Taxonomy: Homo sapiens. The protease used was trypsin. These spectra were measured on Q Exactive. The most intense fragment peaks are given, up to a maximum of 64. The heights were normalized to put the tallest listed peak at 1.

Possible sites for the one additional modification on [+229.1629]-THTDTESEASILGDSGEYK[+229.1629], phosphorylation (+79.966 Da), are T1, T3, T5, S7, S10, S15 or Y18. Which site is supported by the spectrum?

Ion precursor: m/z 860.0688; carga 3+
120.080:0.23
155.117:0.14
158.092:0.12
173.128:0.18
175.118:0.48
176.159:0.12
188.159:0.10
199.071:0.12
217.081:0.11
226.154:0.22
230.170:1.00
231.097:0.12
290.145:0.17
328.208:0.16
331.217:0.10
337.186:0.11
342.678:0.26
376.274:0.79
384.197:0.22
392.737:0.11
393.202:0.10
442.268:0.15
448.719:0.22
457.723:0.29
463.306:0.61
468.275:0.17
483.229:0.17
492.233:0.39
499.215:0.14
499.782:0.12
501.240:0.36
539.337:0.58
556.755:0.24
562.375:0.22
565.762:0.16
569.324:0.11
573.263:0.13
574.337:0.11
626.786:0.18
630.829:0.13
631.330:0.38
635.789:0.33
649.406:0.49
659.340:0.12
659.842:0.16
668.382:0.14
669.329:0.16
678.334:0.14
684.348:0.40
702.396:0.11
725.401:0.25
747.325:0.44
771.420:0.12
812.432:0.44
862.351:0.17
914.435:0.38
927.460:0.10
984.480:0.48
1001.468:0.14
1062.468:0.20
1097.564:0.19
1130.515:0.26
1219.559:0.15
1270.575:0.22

Position of the modification: S10. Written out: [+229.1629]-THTDTESEAS[+79.9663]ILGDSGEYK[+229.1629]. The observation of b7^2+ at 501.240, b8^2+ at 565.762 and b8 at 1130.515 is consistent with S10 and inconsistent with S7. The ions b6^2+ at 457.723, b7^2+ at 501.240 and b6 at 914.435 fit S10 and not T5. S10 fits y5 at 812.432, y7 at 984.480 and y8 at 1097.564; the alternative, S15, fails to.

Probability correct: 0.98
Peak identities: {"230.170": "cleaved tag", "376.274": "y1", "539.337": "y2", "984.480": "y7", "812.432": "y5", "684.348": "b4", "492.233": "b7-H2O^2+", "914.435": "b6", "501.240": "b7^2+", "635.789": "b10-H3PO4^2+", "457.723": "b6^2+", "1130.515": "b8", "342.678": "b4^2+", "725.401": "y4", "556.755": "b8-H2O^2+", "384.197": "b5-H2O^2+", "1270.575": "b10-H3PO4", "448.719": "b6-H2O^2+", "1097.564": "y8", "468.275": "b2", "565.762": "b8^2+", "1001.468": "b7", "668.382": "y3", "231.097": "internal-TE", "199.071": "internal-TD-H2O", "217.081": "internal-TD", "569.324": "b3", "331.217": "b1", "393.202": "b5^2+", "927.460": "y6"}